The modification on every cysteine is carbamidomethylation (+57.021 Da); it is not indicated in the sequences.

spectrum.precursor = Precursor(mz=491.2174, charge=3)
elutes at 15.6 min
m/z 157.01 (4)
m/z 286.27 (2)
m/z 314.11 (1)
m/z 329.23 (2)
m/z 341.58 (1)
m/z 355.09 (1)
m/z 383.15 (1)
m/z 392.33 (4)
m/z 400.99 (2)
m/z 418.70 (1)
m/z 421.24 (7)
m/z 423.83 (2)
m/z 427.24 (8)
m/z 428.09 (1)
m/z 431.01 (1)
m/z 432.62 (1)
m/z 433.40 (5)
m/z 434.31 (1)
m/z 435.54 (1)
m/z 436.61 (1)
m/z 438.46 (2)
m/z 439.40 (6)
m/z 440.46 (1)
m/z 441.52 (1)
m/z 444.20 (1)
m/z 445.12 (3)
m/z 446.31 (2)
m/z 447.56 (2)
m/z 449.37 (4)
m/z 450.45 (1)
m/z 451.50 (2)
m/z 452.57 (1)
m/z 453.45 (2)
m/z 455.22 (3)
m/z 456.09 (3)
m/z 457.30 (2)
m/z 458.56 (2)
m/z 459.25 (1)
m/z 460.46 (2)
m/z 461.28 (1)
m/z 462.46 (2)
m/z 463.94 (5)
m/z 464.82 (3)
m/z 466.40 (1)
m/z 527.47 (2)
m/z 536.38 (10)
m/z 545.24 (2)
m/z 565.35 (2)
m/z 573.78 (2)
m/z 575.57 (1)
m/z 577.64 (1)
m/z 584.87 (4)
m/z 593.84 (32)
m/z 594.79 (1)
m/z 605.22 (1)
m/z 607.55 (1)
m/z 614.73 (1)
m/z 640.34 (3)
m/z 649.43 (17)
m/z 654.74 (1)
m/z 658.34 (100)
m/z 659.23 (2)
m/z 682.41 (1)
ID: GVEDSSNTHSEGPR
Probability correct: 0.99
Not ruled out: nothing close
Mods: none | Molecular formula: C57H90N20O26 | Theoretical neutral mass: 1470.6335 Da | Intensity explained: 60% | Backbone bonds with an ion: 5 of 13 | Protein: Proline-rich transmembrane protein 2 (Prrt2, D3ZFB6) | Taxon: Rattus norvegicus | Order not fixed by the main ion series: G1-V2, T8-R14
Fragment matches:
m/z 658.34: y12(2+)
m/z 593.84: y11(2+)
m/z 649.43: b13(2+) or y12-H2O(2+)
m/z 536.38: y10(2+)
m/z 157.01: b2
m/z 392.33: y7(2+)
m/z 449.37: y8(2+)

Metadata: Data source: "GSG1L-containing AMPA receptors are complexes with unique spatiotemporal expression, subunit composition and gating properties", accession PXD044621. Taxonomy: Rattus norvegicus. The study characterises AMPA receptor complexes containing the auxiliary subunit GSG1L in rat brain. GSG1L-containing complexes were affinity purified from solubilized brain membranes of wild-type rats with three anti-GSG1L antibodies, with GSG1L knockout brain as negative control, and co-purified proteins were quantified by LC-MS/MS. Sample conditions: material: brain membranes; extract: affinity purified protein complexes, in-gel tryptic digest. Proteins were subjected to digestion with trypsin. Acquired on LTQ Orbitrap Elite. Fragment masses are of low resolution, good to about 0.5 m/z.